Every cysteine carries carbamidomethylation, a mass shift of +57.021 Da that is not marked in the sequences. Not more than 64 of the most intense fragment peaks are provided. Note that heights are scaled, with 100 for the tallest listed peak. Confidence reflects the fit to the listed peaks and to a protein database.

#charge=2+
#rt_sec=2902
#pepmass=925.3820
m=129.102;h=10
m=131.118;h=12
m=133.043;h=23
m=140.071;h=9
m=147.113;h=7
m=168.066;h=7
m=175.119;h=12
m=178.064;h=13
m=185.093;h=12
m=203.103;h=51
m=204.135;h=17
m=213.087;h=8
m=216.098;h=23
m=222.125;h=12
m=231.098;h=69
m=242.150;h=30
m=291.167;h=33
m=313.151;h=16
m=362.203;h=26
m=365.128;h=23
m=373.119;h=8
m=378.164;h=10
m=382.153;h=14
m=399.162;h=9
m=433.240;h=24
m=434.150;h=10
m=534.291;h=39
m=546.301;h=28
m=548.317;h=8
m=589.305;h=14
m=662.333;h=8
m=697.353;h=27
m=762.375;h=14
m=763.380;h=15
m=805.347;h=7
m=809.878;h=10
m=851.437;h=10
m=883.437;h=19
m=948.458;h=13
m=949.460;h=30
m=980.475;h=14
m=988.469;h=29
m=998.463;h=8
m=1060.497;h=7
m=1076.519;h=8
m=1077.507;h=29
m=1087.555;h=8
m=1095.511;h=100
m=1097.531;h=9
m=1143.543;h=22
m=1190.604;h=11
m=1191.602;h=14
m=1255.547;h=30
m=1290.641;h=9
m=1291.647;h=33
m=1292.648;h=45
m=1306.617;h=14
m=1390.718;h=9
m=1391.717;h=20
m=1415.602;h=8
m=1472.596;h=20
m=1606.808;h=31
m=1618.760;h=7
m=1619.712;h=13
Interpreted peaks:
y10 1095.51
b2 231.10
a2 203.10
y6 534.29
y3 291.17
y11 1255.55
y10-H2O 1077.51
y7 697.35
y4 362.20
y5 433.24
int FGC 365.13
int ASG 216.10
Imm-C(cam) 133.04
y13 1472.60
y8 883.44
y2 204.14
b3 378.16
y1-H2O 129.10
b2-H2O 213.09
int CPD 373.12
y9 998.46
y1 147.11
Candidate: TEFGCCPDWYTAASGK
Reliability: 99%
Modifications: only the fixed ones; Molecular formula: C80H112N20O27S2; Theoretical neutral mass: 1848.7447 Da; Precursor error: +2.6 ppm; Share of listed intensity explained: 49%; Bonds covered: 13 of 15; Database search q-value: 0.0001; Order taken from the database: T1-E2, G4-C5

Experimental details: Cleavage enzyme: trypsin. Fragmentation by HCD.